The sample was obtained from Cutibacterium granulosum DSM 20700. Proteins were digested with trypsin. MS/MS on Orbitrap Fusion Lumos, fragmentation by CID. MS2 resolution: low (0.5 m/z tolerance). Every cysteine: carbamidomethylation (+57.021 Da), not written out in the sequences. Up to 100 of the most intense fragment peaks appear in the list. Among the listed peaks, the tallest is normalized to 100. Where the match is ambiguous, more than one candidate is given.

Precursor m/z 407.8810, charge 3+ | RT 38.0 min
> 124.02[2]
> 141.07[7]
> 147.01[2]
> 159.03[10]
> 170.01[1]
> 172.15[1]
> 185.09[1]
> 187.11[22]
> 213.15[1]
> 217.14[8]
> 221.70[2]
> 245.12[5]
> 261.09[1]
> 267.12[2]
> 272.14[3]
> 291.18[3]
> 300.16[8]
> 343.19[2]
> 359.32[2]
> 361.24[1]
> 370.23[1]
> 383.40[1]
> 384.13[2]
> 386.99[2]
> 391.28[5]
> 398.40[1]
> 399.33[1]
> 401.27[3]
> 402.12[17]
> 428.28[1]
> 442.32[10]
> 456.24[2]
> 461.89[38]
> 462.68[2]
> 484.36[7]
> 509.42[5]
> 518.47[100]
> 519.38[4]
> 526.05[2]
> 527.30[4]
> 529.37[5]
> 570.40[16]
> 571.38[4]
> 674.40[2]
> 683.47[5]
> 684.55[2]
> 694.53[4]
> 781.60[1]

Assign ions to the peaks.
y9²⁺ = 518.47, y8²⁺ = 461.89, b2 = 187.11, precursor-H2O³⁺ = 402.12, a2 = 159.03, b3 = 300.16, b10-H2O²⁺ = 529.37, y5 = 527.30, a3 = 272.14, b4 = 401.27, y3 = 291.18, y6 = 674.40

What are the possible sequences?
GEITFFVHSGK (99%)